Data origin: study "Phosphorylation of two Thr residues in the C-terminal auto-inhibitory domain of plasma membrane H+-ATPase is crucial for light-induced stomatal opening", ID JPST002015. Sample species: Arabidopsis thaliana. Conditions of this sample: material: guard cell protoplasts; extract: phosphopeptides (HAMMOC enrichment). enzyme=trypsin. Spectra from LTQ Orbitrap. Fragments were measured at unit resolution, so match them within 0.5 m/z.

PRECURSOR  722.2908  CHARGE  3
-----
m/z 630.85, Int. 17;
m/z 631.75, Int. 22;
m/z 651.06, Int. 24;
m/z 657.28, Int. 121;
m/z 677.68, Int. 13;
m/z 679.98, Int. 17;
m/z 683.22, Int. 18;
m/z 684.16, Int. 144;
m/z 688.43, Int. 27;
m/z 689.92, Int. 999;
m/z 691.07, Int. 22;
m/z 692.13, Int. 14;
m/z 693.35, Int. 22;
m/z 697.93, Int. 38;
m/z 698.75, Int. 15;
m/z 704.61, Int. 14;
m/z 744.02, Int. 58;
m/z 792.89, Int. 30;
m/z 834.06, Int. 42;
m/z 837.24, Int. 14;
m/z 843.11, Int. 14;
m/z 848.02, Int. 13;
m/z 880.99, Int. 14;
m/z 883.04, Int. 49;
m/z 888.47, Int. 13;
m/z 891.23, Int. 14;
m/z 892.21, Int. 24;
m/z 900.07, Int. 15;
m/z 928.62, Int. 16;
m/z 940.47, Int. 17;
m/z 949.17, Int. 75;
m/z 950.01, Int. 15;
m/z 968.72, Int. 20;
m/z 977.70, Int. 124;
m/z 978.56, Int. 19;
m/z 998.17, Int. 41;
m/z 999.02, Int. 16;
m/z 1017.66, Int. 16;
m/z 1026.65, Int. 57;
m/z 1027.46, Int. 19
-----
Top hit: IGDDYQNVNEVVS[Phospho]HGSGS[Phospho]K
Estimated probability: 35%
Close rivals: IGDDYQNVNEVVSHGS[Phospho]GS[Phospho]K (prob. 30%); IGDDYQNVNEVVS[Phospho]HGS[Phospho]GSK (prob. 20%)
The fragments leave the site open.
Interpreted peaks (best match): 883.04 is y_15++; 998.17 is y_17++ +DD; 1026.65 is y_18++ +G; 688.43 is y_13-H3PO4++; 834.06 is y_15-H3PO4++; 949.17 is y_17-H3PO4++; 977.70 is y_18-H3PO4++; 689.92 is prec-H3PO4+++